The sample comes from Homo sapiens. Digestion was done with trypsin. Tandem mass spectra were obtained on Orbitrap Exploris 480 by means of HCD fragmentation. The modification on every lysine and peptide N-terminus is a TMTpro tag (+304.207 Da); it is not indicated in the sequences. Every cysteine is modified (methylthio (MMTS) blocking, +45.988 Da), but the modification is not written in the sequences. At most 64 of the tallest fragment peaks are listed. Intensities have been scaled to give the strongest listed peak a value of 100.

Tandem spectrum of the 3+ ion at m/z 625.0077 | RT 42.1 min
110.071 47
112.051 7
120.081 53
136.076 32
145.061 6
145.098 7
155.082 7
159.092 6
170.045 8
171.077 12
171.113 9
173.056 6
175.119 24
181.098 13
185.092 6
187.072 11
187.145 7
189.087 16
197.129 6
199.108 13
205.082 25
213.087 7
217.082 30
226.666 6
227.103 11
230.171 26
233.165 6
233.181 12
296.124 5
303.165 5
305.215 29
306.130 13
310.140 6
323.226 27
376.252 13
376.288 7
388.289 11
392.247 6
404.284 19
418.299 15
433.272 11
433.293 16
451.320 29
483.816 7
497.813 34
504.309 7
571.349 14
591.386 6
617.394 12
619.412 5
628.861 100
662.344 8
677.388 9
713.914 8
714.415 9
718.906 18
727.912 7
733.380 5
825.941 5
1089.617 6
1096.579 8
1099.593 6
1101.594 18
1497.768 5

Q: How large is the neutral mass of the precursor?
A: Neutral mass = 3 × (m/z − 1.00728) = 1872.001 Da.

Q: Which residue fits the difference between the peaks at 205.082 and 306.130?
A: The gap equals 101.048 and corresponds to threonine (T), which has a residue mass of 101.048.

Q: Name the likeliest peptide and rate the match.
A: {"QKEFDPTITDA": "very strong"}

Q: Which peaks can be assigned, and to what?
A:
120.081	imm. F
187.072	y2-H2O
205.082	y2
305.215	tag ion
306.130	y3
433.272	b1
433.293	b2++
497.813	b3++
571.349	b4++
628.861	b5++
677.388	b6++
718.906	b7-H2O++
727.912	b7++

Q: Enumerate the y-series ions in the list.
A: y2 and y3.